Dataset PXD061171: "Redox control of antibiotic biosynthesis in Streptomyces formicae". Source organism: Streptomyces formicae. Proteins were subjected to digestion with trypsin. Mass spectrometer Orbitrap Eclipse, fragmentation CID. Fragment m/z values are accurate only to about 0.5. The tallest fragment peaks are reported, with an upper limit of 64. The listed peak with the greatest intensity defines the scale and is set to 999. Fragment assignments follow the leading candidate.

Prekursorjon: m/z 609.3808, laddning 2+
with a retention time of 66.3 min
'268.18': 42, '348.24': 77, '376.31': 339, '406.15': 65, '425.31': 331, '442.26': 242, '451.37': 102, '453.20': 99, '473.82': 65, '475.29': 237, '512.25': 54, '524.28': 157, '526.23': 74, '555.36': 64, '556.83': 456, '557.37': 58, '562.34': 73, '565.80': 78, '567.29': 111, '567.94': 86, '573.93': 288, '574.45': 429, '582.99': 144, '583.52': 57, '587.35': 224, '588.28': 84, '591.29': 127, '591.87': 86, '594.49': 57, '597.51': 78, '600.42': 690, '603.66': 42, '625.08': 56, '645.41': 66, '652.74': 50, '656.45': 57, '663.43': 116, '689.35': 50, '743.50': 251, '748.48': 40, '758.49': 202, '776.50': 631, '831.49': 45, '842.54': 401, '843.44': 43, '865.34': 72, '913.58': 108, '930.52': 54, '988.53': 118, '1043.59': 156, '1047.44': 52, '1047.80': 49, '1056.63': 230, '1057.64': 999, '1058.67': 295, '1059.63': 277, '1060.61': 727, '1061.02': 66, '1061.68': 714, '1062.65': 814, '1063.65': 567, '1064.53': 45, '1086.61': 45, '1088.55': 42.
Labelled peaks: 442.26 = y4+; 555.36 = y5+; 656.45 = y6+; 743.50 = y7+; 842.54 = y8+; 376.31 = b1+; 475.29 = b2+; 562.34 = b3+; 663.43 = b4+; 776.50 = b5+; 930.52 = b7+; 1043.59 = b8+; 425.31 = y4-NH3+; 645.41 = b4-H2O+; 758.49 = b5-H2O+; 348.24 = a1+; 748.48 = a5+; 600.42 = precursor-H2O++; 843.44 = y8+ isotope
Proposed peptide: (tmtpro)-AVSTLPGLR 0.99
PTMs: a TMTpro tag on the N-terminus | Chemical formula: C48[13C]7H97N13[15N]2O15 | Calculated monoisotopic mass: 1216.7464 Da | Mass error: +0.5 ppm | Cleavages seen: 7 of 8 | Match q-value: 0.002 | Source protein: Putative DNA-binding protein (KY5_1438c, A0A291Q4M8) | Protein's organism: Streptomyces formicae | Stretches of unproven order: P6-G7